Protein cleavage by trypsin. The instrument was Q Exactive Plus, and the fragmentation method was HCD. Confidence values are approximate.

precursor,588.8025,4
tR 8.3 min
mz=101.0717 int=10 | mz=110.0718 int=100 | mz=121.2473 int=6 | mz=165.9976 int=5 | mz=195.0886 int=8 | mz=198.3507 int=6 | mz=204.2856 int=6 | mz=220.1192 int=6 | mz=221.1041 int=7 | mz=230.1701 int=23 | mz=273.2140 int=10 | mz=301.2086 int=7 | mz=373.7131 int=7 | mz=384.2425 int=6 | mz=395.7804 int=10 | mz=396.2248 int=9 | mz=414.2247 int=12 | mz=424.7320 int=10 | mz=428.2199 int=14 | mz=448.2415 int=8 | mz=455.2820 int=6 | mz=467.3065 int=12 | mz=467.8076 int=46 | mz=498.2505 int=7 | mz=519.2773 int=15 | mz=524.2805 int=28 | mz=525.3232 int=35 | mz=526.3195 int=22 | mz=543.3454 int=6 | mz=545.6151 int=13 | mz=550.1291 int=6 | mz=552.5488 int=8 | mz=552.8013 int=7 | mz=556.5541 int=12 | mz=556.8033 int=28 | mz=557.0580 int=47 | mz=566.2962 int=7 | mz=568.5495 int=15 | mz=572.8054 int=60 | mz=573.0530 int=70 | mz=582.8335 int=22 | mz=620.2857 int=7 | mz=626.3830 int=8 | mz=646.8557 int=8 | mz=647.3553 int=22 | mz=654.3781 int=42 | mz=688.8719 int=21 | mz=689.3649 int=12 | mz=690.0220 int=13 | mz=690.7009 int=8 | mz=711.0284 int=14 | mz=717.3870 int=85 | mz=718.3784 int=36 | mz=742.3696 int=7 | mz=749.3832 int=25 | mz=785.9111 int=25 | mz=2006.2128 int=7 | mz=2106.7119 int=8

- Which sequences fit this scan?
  {"[+229.1629]-AM[+15.9949]AAQHGM[+15.9949]EDDGSGK[+229.1629]K[+229.1629]": 0.99}

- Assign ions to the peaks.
  y3^2+ at 395.7804, y5^2+ at 467.8076, y6^2+ at 525.3232, y7^2+ at 582.8335, y8^2+ at 647.3553, y10^2+ at 749.3832, y11^3+ at 545.6151, b1 at 301.2086, b2 at 448.2415, b3 at 519.2773, b5 at 718.3784, b6^2+ at 428.2199, y10-CH4SO^2+ at 717.3870, b2-CH4SO at 384.2425, b3-CH4SO at 455.2820, b4-CH4SO at 526.3195, b5-CH4SO at 654.3781, a1 at 273.2140, precursor-CH4SO^4+ at 572.8054, imm(Q) at 101.0717, imm(H) at 110.0718, intact tag at 230.1701, precursor-CH4SO^4+ isotope at 573.0530

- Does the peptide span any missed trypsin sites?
  1 missed, following K15.